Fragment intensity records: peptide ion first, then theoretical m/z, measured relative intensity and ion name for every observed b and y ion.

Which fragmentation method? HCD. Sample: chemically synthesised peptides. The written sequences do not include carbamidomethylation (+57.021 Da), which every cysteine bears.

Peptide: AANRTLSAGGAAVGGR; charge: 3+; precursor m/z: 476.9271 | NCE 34
1) 143.081 174 <b2>
2) 175.119 411 <y1>
3) 232.140 95 <y2>
4) 257.124 151 <b3>
5) 257.640 77 <b5(2+)>
6) 289.162 860 <y3>
7) 388.230 937 <y4>
8) 413.226 125 <b4>
9) 459.267 999 <y5>
10) 514.273 570 <b5>
11) 530.305 263 <y6>
12) 587.326 360 <y7>
13) 627.357 259 <b6>
14) 643.850 229 <y14(2+)>
15) 644.347 732 <y8>
16) 679.368 87 <y15(2+)>
17) 714.389 242 <b7>
18) 715.385 167 <y9>
19) 785.426 169 <b8>
20) 802.417 259 <y10>
21) 842.448 127 <b9>
22) 899.469 342 <b10>
23) 970.506 162 <b11>
24) 1041.544 108 <b12>

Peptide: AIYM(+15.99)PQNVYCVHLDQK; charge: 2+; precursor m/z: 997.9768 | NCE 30
1) 185.128 97 <b2>
2) 275.171 121 <y2>
3) 348.192 765 <b3>
4) 390.198 172 <y3>
5) 495.227 275 <b4>
6) 503.282 94 <y4>
7) 640.341 406 <y5>
8) 750.867 757 <y12(2+)>
9) 824.385 201 <y13(2+)>
10) 899.440 201 <y7>
11) 905.916 82 <y14(2+)>
12) 933.450 77 <b8>
13) 1062.504 359 <y8>
14) 1161.572 68 <y9>
15) 1275.615 242 <y10>
16) 1500.726 999 <y12>

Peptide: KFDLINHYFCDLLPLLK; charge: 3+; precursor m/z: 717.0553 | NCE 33
1) 147.113 761 <y1>
2) 260.197 514 <y2>
3) 276.171 141 <b2>
4) 391.198 159 <b3>
5) 434.737 241 <b7(2+)>
6) 470.334 999 <y4>
7) 709.879 207 <y11(2+)>
8) 727.332 645 <b11(2+)>
9) 731.409 299 <b6>
10) 783.874 290 <b12(2+)>
11) 840.416 408 <b13(2+)>
12) 868.468 432 <b7>
13) 937.498 216 <y15(2+)>
14) 971.559 450 <y8>
15) 1011.032 326 <y16(2+)>
16) 1118.628 486 <y9>
17) 1281.691 381 <y10>